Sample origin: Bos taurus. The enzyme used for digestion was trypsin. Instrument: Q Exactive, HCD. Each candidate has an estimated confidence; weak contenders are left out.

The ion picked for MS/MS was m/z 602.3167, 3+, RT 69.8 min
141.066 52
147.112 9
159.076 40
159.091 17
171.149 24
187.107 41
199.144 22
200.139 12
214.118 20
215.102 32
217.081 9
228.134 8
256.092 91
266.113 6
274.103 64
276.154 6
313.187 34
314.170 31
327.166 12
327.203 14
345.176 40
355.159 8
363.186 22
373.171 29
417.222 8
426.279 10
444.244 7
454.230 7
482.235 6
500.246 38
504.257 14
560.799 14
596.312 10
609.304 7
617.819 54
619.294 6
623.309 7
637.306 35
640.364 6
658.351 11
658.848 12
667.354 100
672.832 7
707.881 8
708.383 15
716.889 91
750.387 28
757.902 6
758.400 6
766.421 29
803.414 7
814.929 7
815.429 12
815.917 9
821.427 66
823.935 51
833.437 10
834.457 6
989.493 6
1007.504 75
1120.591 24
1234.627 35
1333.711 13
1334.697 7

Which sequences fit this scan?
GTDVVVNLWALHHSEK (prob. 99%)

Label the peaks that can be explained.
b2-H2O+ 141.066, y1+ 147.112, b2+ 159.076, Imm-W 159.091, VV-CO internal 171.149, DV-CO internal 187.107, VV internal 199.144, NL-CO internal 200.139, VN internal 214.118, DV internal 215.102, TD internal 217.081, NL internal 228.134, b3-H2O+ 256.092, b3+ 274.103, y2+ 276.154, VVN internal 313.187, DVV internal 314.170, VNL internal 327.203, y3-H2O+ 345.176, b4-H2O+ 355.159, y3+ 363.186, b4+ 373.171, b5-H2O+ 454.230, y4-H2O+ 482.235, y4+ 500.246, y8++ 504.257, y9++ 560.799, p-H2O+++ 596.312, y10-NH3++ 609.304, y10++ 617.819, y5-H2O+ 619.294, y5+ 637.306, y11-H2O++ 658.351, y11-NH3++ 658.848, y11++ 667.354, y12-H2O++ 707.881, y12++ 716.889, y6+ 750.387, y13-NH3++ 757.902, y13-NH3++ M+1 758.400, y13++ 766.421, y7-H2O+ 803.414, y14-H2O++ 814.929, y14-NH3++ 815.429, y7+ 821.427, y14++ 823.935, y8-H2O+ 989.493, y8+ 1007.504, y9+ 1120.591, y10+ 1234.627, y11+ 1333.711

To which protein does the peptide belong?
Steroid 17-alpha-hydroxylase/17,20 lyase (CYP17A1, P05185), residues 389 to 404; number of other genes with the same peptide: 1.

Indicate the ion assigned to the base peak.
The annotation at m/z 667.354 is y11++, which stands for the last 11 residues (VNLWALHHSEK), charge 2+.